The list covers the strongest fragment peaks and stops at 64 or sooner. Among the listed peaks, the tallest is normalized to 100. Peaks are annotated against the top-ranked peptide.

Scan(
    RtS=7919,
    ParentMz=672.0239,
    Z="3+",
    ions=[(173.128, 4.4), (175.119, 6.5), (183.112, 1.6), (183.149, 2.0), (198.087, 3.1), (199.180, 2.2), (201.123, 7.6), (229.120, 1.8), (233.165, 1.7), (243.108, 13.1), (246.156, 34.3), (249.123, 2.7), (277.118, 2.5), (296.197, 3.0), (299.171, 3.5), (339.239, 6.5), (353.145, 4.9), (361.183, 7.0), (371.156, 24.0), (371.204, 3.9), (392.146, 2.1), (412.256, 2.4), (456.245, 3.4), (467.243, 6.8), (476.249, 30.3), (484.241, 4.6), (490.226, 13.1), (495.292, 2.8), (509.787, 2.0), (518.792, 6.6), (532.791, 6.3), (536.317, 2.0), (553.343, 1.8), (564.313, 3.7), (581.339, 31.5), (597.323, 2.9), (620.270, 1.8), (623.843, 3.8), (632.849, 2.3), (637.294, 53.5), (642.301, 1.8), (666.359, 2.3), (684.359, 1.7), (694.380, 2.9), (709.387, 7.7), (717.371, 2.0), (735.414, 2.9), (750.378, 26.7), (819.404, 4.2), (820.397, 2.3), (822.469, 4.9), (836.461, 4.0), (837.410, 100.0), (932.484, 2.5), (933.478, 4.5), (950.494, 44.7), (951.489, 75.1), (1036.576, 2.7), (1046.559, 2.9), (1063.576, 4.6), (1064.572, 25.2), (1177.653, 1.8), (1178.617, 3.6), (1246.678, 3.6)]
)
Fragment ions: 175.119 = y1 | 246.156 = y2 | 361.183 = y3 | 490.226 = y4 | 637.294 = y5 | 750.378 = y6 | 837.410 = y7 | 950.494 = y8 | 1063.576 = y9 | 717.371 = y13++ | 243.108 = b2 | 371.204 = b3 | 581.339 = b5 | 735.414 = b7 | 836.461 = b8 | 951.489 = b9 | 476.249 = b9++ | 1064.572 = b10 | 532.791 = b10++ | 1177.653 = b11 | 632.849 = b12++ | 620.270 = y5-NH3 | 819.404 = y7-H2O | 932.484 = y8-H2O | 564.313 = b5-NH3 | 933.478 = b9-H2O | 467.243 = b9-H2O++ | 1046.559 = b10-H2O | 1246.678 = b12-H2O | 623.843 = b12-H2O++ | 553.343 = a5 | 1036.576 = a10 | 173.128 = int IS-CO | 183.112 = int IS-H2O | 201.123 = int IS | 229.120 = int DI | 249.123 = int FE-CO | 277.118 = int FE | 339.239 = int KPL | 371.156 = int PGTD | 392.146 = int FED | 484.241 = int PGTDI | 597.323 = int PGTDII
Possible identities: {"(+57.02)-GQKPLPGTDIISLFEDAR": "more likely than not"}
Neutral mass: 2013.050 Da

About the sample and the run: Source organism: Arabidopsis thaliana. The study determines the structure and flexibility of the plant TPLATE endocytic complex by integrative structural approaches including crosslinking mass spectrometry. The digesting enzyme was trypsin.